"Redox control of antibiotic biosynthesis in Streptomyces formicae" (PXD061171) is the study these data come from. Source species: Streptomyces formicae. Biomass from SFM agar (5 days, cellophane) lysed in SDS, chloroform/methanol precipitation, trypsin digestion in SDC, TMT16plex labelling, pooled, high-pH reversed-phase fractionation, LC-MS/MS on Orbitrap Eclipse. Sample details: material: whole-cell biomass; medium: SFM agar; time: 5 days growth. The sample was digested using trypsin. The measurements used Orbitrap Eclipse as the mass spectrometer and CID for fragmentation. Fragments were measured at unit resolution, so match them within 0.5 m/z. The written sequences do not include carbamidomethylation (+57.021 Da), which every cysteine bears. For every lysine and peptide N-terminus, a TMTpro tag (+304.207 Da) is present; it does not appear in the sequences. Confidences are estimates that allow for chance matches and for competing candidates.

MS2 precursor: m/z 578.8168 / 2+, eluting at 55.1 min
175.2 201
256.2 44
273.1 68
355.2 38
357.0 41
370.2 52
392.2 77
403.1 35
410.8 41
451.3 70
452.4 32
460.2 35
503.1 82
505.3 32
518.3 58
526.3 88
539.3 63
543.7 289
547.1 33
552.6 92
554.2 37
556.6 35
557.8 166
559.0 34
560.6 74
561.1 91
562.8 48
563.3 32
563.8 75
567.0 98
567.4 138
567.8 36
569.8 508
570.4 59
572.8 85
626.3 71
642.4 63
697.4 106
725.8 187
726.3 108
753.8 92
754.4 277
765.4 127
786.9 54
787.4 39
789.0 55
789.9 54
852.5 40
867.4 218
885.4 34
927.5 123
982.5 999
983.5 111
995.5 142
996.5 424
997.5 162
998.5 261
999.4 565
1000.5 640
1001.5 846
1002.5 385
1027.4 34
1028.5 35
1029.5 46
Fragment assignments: 175.2 -> y1+ +R, 403.1 -> y3+ +LD, 460.2 -> y4+ +G, 765.4 -> y7+ +FSA, 392.2 -> b1+ +S, 539.3 -> b2+ +F, 626.3 -> b3+ +S, 697.4 -> b4+ +A, 754.4 -> b5+ +G, 867.4 -> b6+ +L, 982.5 -> b7+ +D, 273.1 -> y2-NH3+, 569.8 -> prec-H2O++, 983.5 -> b7+ isotope
Leading candidate: SFSAGLDR (almost certain)
Molecular formula: C44[13C]7H82N12[15N]2O16
Theoretical neutral mass: 1155.6209 Da
Precursor error: -1.6 ppm
Explained intensity: 31%
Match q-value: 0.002
Measured neutral mass: 1155.619 Da